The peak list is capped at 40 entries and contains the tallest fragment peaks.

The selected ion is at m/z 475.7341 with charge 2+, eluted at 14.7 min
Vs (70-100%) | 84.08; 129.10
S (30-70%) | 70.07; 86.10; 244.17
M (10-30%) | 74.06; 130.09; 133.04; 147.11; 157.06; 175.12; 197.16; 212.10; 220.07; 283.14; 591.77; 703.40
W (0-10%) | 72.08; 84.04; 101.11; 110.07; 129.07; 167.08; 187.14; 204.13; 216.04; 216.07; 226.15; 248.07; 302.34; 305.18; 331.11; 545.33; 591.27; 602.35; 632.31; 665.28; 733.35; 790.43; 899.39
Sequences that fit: {"C(+57.02)STGTSIPK": "almost certain"}
Chemical formula: C38H67N11O15S; Calculated monoisotopic mass: 949.4539 Da; Precursor error: -0.2 ppm; Backbone bonds with an ion: 6 of 8; Residues the ladder does not order: T5-I7
Annotated peaks:
- 147.11: y1 +K
- 244.17: y2 +P
- 545.33: y5 +TSI
- 602.35: y6 +G
- 703.40: y7 +T
- 790.43: y8 +S
- 248.07: b2 +C(+57.02)S
- 129.10: y1-H2O
- 130.09: y1-NH3
- 226.15: y2-H2O
- 331.11: b3-H2O
- 133.04: a1
- 220.07: a2
- 70.07: imm P
- 74.06: imm T
- 84.08: imm K-NH3
- 86.10: imm L/I
- 101.11: imm K

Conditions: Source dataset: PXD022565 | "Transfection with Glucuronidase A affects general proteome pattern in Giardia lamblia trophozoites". Biological source: Giardia duodenalis assemblage B. Conditions of this sample: strain: WBC6; material: trophozoites; genotype: wild type (untransfected); medium: modified TYI-S-33. Protease for the digest: trypsin. Precursors were fragmented using HCD; instrument: Q Exactive HF.